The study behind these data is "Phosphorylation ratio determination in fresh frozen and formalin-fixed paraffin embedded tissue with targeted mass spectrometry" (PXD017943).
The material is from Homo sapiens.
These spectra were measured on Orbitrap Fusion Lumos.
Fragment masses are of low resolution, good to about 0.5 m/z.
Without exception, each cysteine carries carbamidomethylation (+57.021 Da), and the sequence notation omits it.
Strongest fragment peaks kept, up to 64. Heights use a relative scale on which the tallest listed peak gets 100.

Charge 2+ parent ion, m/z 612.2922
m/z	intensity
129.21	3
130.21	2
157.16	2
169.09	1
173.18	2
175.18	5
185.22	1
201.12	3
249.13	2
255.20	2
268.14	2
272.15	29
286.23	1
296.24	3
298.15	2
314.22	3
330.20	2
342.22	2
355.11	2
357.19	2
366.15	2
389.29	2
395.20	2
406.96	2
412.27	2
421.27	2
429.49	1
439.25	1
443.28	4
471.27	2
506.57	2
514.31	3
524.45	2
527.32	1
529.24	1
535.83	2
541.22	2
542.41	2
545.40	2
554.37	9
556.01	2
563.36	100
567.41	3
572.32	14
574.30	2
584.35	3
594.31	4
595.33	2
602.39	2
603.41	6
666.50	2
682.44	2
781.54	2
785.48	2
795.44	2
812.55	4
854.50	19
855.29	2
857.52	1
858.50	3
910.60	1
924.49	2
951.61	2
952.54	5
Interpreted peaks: 175.18 is y1 | 201.12 is b2 | 443.28 is b4 | 514.31 is b5 | 682.44 is b7 | 541.22 is y5-H3PO4 | 567.41 is b6-H2O | 951.61 is b10-H3PO4 | 854.50 is a9 | 563.36 is p-H3PO4++ | 603.41 is p-H2O++
Possible peptides:
1) ISQNAAPLSS(ph)R (confidence 75%)
2) ISQNAAPLS(ph)SR (confidence 20%)
The site of the modification is ambiguous.